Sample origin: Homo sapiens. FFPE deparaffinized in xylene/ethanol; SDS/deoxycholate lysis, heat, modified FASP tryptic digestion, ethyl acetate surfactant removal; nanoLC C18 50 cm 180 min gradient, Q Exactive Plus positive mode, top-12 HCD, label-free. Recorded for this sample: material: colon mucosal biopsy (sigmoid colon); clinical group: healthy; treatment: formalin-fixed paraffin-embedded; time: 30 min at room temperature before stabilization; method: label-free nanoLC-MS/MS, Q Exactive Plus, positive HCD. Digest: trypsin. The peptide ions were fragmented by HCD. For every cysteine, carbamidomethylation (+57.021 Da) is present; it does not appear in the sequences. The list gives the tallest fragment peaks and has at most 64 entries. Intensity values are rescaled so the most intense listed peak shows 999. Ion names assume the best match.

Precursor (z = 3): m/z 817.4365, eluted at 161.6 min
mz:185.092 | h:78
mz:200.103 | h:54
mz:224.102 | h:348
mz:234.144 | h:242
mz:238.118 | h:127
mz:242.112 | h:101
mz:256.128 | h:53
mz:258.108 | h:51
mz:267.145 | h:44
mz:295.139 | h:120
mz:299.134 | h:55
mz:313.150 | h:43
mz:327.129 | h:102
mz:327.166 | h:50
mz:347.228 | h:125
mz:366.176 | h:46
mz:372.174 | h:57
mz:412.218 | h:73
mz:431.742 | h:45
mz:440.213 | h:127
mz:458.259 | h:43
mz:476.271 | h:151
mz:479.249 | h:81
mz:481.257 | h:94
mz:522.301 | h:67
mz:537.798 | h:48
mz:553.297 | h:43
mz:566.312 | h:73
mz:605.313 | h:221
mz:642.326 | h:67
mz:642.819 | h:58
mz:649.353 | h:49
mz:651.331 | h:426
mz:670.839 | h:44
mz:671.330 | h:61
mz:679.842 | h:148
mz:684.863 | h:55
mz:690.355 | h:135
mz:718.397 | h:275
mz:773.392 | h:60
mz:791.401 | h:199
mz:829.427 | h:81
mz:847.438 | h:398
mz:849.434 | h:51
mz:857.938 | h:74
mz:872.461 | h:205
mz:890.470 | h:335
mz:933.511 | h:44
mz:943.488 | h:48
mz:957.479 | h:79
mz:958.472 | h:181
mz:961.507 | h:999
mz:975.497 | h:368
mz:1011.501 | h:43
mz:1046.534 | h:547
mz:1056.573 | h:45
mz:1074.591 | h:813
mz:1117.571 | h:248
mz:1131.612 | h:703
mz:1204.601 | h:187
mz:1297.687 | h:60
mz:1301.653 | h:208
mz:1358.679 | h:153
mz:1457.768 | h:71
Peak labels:
234.144 y2
347.228 y3
476.271 y4
605.313 y5
718.397 y6
847.438 y7
975.497 y8
1046.534 y9
1117.571 y10
1204.601 y11
1301.653 y12
651.331 y12++
1358.679 y13
679.842 y13++
458.259 y4-H2O
829.427 y7-H2O
957.479 y8-H2O
958.472 y8-NH3
479.249 y8-H2O++
642.326 y12-H2O++
642.819 y12-NH3++
670.839 y13-H2O++
671.330 y13-NH3++
327.129 b4-NH3
440.213 b5-NH3
553.297 b6-NH3
690.355 b7-NH3
791.401 b8-NH3
890.470 b9-NH3
961.507 b10-NH3
481.257 b10-NH3++
1074.591 b11-NH3
537.798 b11-NH3++
1131.612 b12-NH3
566.312 b12-NH3++
1457.768 b16-NH3
857.938 b18-NH3++
185.092 int. PS
200.103 int. AQ
224.102 int. GPS-H2O
238.118 int. PSA-H2O
242.112 int. GPS
256.128 int. PSA
258.108 int. QE
313.150 int. GPSA
327.166 int. PSAA
372.174 int. ELE
Putative peptide: QSGAIIHTVALGPSAAQELEELSK selected as M+1 (prob. 0.65); alternatively Q[+0.9840]SGAIIHTVALGPSAAQELEELSK (prob. 0.25)
Taxon: Homo sapiens